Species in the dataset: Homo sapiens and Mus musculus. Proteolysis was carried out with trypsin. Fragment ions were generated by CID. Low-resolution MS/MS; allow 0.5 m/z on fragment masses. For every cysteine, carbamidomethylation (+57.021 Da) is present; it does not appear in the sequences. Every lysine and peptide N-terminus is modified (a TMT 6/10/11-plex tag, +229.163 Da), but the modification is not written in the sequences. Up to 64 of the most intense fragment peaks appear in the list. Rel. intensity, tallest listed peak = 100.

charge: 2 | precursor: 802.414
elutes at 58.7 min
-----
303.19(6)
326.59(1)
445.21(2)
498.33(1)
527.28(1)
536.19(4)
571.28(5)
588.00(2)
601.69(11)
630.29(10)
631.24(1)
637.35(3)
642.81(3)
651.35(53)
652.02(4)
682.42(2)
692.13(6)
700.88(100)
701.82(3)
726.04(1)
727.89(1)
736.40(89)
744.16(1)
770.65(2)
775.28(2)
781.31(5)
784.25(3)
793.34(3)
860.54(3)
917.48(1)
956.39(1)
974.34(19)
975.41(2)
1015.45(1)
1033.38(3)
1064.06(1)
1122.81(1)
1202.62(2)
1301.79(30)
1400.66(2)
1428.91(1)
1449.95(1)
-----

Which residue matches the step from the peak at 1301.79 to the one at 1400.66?
A difference of 98.87 is observed; it matches valine (V), residue mass 99.07.

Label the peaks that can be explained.
303.19	y3
571.28	b3
630.29	y6
631.24	y6 isotope
793.34	parent-18^2
860.54	b6
974.34	b7
975.41	b7 isotope
1033.38	y10
1202.62	b9
1301.79	b10
1400.66	b11

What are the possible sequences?
1) DLISDSNPMVVAN, 99%

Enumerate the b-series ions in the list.
b3, b6, b7, b9, b10 and b11.